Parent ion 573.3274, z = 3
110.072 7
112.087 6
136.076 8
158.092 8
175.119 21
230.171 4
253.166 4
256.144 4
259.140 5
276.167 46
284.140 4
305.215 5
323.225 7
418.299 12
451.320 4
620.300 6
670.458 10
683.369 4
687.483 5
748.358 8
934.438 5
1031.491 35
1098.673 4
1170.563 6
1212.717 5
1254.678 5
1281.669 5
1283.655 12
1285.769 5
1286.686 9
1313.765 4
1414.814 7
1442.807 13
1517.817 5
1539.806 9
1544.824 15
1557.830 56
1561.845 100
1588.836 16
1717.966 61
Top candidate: (tmtpro)-ILRPWQNTETR [99%]
Formula: C70[13C]7H125N21[15N]2O21
Intensity explained: 52%
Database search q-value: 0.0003
Protein: Branchpoint-bridging protein (SF1, A0A9F2R402)
Protein positions: 235-245
Species: Python bivittatus
Order not shown by the fragments: L2-R3
Peak identities: [(112.087, "imm. R-NH3"), (158.092, "y1-NH3+"), (175.119, "y1+"), (259.140, "y2-NH3+"), (276.167, "y2+"), (305.215, "tag ion"), (418.299, "b1+"), (620.300, "y5+"), (670.458, "b3-NH3+"), (687.483, "b3+"), (748.358, "y6+"), (934.438, "y7+"), (1031.491, "y8+"), (1098.673, "b6+"), (1170.563, "y9-NH3+"), (1212.717, "b7+"), (1283.655, "y10-NH3+"), (1285.769, "a8+"), (1313.765, "b8+"), (1414.814, "a9+"), (1442.807, "b9+"), (1717.966, "p+")]

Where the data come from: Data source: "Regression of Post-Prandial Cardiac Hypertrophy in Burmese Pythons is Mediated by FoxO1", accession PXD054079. Derived from Python bivittatus. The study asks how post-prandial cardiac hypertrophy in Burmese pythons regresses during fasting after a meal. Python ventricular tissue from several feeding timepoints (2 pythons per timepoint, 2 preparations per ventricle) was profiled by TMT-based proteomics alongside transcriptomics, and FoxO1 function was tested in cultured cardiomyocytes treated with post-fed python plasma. The sample: material: heart ventricle tissue; mixed: pooled feeding timepoints (TMT multiplex). Digestion protease: trypsin. The spectra were recorded on Q Exactive HF-X. Note that fragments of known charge are reported as if singly charged.